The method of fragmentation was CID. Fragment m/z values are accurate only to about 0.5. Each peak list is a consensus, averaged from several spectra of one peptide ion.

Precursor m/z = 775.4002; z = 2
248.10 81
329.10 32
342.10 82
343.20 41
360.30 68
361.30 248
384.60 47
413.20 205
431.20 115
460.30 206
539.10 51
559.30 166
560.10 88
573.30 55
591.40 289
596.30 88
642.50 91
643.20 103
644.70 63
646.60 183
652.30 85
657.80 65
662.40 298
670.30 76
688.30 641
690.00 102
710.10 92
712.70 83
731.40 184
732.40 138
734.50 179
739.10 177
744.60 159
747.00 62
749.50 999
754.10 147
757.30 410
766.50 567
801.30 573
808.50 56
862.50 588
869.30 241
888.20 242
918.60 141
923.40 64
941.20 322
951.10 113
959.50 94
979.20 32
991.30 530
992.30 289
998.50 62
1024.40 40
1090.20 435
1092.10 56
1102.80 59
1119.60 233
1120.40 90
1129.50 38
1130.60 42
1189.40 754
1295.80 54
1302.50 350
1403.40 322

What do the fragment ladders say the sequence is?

A precursor at m/z 775.4002 with charge 2+ means a neutral mass of 1548.786 Da.

y ions in order from the C-terminus, measured from water plus a proton (19.018):
y2 248.10: +229.08 = a mass that would fit D + N, or K/Q + T
y3 361.30: +113.20 = L/I
y4 460.30: +99.00 = V
y5 591.40: +131.10 = M
y6 662.40: +71.00 = A
y7 749.50: +87.10 = S
y8 862.50: +113.00 = L/I
y9 991.30: +128.80 = E
y10 1119.60: +128.30 = K/Q
Remaining mass between the last y ion and MH+: 430.19 = an unread stretch

Starting from a proton (1.007), the b series reads from the N-terminus:
b(n) 360.30: +359.29 = an unread stretch
b(n) 431.20: +70.90 = A
b(n) 559.30: +128.10 = K/Q
b(n) 688.30: +129.00 = E
b(n) 801.30: +113.00 = L/I
b(n) 888.20: +86.90 = S
b(n) 959.50: +71.30 = A
b(n) 1189.40: +229.90 = a mass that would fit D + D, or E + T, or M + V
b(n) 1302.50: +113.10 = L/I
From the final b ion to the whole peptide (MH+ minus water): 229.28 = a mass that would fit D + N, or K/Q + T

From these steps alone: <gap 359.29>A(K/Q)ELSAMVL<gap 229.08>. Leu and Ile weigh the same, so both are written L.

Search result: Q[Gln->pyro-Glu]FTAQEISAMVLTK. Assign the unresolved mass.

Q[Gln->pyro-Glu]FT weighs 359.148, for the gap of 359.29.
TK weighs 229.143, for the gap of 229.08.
The whole peptide comes to 1548.786 Da, against 1548.786 measured.

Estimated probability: 99%
Peak identities: y2 = 248.10; b3-H2O = 342.10; b3 = 360.30; y3 = 361.30; b4-H2O = 413.20; b4 = 431.20; y4 = 460.30; b5 = 559.30; y5-H2O = 573.30; y5 = 591.40; y11^2 = 596.30; y12^2 = 646.60; y6 = 662.40; b6-H2O = 670.30; b6 = 688.30; y7-H2O = 731.40; y7 = 749.50; parent-H2O^2 = 766.50; b7 = 801.30; y8 = 862.50; b8 = 888.20; b9 = 959.50; y9 = 991.30; y9+i = 992.30; y10 = 1119.60; y10+i = 1120.40; b11 = 1189.40; b12 = 1302.50